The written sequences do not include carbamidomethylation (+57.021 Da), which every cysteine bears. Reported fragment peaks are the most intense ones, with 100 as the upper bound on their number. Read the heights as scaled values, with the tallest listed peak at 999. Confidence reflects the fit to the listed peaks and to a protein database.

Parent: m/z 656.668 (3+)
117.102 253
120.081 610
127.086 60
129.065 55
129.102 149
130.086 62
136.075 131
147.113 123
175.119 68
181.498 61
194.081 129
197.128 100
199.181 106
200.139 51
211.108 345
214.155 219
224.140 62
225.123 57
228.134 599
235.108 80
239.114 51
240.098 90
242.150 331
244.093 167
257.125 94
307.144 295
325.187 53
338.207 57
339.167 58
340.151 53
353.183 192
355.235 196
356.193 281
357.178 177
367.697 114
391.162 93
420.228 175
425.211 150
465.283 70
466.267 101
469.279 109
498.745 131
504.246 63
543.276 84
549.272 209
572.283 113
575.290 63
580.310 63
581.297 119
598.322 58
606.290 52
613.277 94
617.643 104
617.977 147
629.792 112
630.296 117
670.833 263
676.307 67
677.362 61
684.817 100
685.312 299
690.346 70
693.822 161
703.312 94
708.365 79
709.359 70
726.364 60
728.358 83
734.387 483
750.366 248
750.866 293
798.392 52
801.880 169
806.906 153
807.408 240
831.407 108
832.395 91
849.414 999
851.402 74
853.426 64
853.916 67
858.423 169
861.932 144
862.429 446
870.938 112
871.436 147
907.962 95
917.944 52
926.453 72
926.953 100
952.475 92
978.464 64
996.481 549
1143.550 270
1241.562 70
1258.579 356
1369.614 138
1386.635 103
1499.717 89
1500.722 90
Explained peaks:
y7: 849.414
imm(F): 120.081
b2: 228.134
y8: 996.481
y6: 734.387
y14-17^2+: 862.429
y10: 1258.579
b2-17: 211.108
internal QL: 242.150
y11-17^2+: 685.312
y2: 307.144
y12^2+ iso1: 750.866
b3: 356.193
y9: 1143.550
y12^2+: 750.366
y13^2+ iso1: 807.408
internal QL-28: 214.155
y4: 549.272
internal QLL: 355.235
internal LQD: 357.178
y3: 420.228
internal QD: 244.093
y11^2+: 693.822
y13^2+: 806.906
y7^2+: 425.211
y1-18: 129.102
y14^2+ iso1: 871.436
y14-18^2+: 861.932
y11-17: 1369.614
y8^2+: 498.745
y1: 147.113
y10^2+ iso1: 630.296
y6^2+: 367.697
y9^2+: 572.283
y10^2+: 629.792
y14^2+: 870.938
b4: 469.279
y7-18: 831.407
y11: 1386.635
y11-18^2+: 684.817
y15-17^2+ iso1: 926.953
internal QQ: 257.125
internal QDF: 391.162
y7-17: 832.395
y12 iso1: 1500.722
y12: 1499.717
y15-17^2+: 926.453
y10-17: 1241.562
y8-18: 978.464
internal LQDF: 504.246
y1-17: 130.086
y5: 677.362
b3-17: 339.167
y13-17^2+: 798.392
a2: 200.139
What it could be:
1) VQQLLQDFFN[+0.9840]GKELCK (99%)
PTMs: deamidation on N10
Formula: C88H138N22O27S
Monoisotopic mass: 1966.9822 Da
Matched intensity: 73%
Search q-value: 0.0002
Observed mass: 1966.982 Da

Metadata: Material from Lathyrus oleraceus was analysed. Recorded for this sample: material: chloroplast membrane fraction; extract: sucrose gradient membrane fraction, in-gel tryptic digest. The protease used was trypsin. The mass spectrometer was Orbitrap Eclipse.